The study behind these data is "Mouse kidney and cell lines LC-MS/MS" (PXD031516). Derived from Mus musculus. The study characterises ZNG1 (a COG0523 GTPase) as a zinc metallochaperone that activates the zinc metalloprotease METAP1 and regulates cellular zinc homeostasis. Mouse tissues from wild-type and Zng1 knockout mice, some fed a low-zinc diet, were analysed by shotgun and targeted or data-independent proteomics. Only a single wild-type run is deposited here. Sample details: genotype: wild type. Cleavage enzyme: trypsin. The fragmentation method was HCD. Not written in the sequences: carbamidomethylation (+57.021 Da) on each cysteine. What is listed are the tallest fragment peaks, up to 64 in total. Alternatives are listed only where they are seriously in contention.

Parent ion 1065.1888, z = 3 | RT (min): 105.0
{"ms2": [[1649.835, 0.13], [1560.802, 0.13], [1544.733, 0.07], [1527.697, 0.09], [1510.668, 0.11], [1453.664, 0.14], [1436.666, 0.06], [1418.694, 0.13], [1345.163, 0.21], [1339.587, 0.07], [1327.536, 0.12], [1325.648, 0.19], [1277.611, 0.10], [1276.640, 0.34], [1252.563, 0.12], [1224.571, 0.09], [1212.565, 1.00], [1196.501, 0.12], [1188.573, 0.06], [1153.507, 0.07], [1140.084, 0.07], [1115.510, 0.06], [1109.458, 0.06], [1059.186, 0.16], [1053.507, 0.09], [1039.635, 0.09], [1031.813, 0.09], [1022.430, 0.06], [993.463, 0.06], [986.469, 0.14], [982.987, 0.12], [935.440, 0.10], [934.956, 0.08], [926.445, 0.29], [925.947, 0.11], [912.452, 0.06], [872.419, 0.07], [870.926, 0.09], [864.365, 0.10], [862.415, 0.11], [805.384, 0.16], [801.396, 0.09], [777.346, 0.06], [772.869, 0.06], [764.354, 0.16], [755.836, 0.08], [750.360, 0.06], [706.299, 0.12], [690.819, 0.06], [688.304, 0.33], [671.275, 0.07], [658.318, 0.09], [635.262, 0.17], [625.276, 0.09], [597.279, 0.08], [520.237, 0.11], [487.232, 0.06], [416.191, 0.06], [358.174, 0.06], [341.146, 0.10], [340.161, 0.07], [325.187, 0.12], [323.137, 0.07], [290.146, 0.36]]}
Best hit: QTQFHGSEGRPTAFPVQLPENALPWDDR (prob. 99%)
Error: +2.1 ppm
Matched intensity: 65%
Protein match: Elongator complex protein 1 (Elp1, Q7TT37)
Organism: Mus musculus
Observed mass: 3192.545 Da
Order not fixed by the main ion series: Q1-Q3, G6-E8, G9-F14, P15-V16, P24-D26, D27-R28
Assigned peaks: 290.146 [y2+]; 688.304 [y5+]; 801.396 [y6+]; 872.419 [y7+]; 986.469 [y8+]; 1115.510 [y9+]; 1212.565 [y10+]; 1325.648 [y11+]; 1649.835 [y14+]; 1140.084 [y20++]; 1276.640 [y23++]; 1345.163 [y24++]; 1418.694 [y25++]; 358.174 [b3+]; 1544.733 [b14+]; 772.869 [b14++]; 870.926 [b16++]; 934.956 [b17++]; 671.275 [y5-NH3+]; 1436.666 [y12-NH3+]; 340.161 [b3-H2O+]; 341.146 [b3-NH3+]; 487.232 [b4-H2O+]; 625.276 [b5-NH3+]; 690.819 [b13-NH3++]; 1527.697 [b14-NH3+]; 764.354 [b14-NH3++]; 862.415 [b16-NH3++]; 925.947 [b17-H2O++]; 926.445 [b17-NH3++]; 982.987 [b18-NH3++]; 1188.573 [b22-NH3++]; 1059.186 [prec-H2O+++]; 325.187 [PVQ internal]